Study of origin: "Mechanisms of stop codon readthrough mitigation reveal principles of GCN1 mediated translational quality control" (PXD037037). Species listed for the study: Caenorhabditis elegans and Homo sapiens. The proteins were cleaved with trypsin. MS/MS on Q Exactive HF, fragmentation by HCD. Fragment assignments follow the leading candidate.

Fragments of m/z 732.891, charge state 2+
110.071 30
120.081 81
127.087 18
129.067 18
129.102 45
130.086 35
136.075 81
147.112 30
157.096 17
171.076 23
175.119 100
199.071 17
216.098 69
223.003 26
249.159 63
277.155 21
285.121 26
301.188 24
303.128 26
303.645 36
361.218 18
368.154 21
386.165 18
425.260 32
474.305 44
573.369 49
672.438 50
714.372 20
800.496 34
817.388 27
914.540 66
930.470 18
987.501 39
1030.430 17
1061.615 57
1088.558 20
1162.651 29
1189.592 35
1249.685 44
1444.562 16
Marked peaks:
175.119 y1
361.218 y2
474.305 y3
573.369 y4
672.438 y5
800.496 y6
914.540 y7
1061.615 y8
1162.651 y9
1249.685 y10
216.098 b2
303.128 b3
199.071 b2-17
285.121 b3-18
386.165 b4-18
120.081 imm. F
Potential peptides:
1) TNSTFNQVVLK(cm)R	likely